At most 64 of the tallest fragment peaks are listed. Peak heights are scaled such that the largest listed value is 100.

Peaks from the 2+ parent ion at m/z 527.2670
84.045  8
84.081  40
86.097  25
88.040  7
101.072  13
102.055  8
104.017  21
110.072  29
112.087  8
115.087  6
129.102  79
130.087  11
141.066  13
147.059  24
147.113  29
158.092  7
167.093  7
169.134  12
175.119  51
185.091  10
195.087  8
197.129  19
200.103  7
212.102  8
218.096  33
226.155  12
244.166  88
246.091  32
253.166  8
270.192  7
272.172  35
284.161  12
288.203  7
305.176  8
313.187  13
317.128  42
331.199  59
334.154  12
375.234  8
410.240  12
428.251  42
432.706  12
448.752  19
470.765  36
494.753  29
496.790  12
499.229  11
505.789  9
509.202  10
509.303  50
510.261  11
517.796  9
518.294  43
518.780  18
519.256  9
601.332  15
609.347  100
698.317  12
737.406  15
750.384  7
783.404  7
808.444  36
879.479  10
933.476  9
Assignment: C[+71.0371]AAQPHTVR (confidence 90%)
Mods: propionamide on C1; Theoretical neutral mass: 1052.5185 Da; Error: +0.9 ppm; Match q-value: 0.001; From protein: S1 RNA-binding domain-containing protein 1 (SRBD1, Q8N5C6); Residues: 120-128; Precursor neutral mass: 1052.519 Da
Fragment annotation:
m/z 175.12: y1
m/z 375.23: y3
m/z 609.35: y5
m/z 305.18: y5^2
m/z 737.41: y6
m/z 808.44: y7
m/z 879.48: y8
m/z 246.09: b2
m/z 317.13: b3
m/z 158.09: y1-NH3
m/z 147.06: a1
m/z 218.10: a2
m/z 84.05: imm Q-NH3
m/z 101.07: imm Q
m/z 110.07: imm H
m/z 112.09: imm R-NH3

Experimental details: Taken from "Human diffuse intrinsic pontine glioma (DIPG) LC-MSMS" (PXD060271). Sample origin: Homo sapiens. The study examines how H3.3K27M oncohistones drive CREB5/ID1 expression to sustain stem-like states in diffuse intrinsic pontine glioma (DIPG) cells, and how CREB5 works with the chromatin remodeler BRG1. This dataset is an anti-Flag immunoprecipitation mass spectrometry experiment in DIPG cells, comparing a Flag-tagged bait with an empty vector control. The sample was digested using trypsin. Fragmentation by HCD; spectra measured on Q Exactive HF.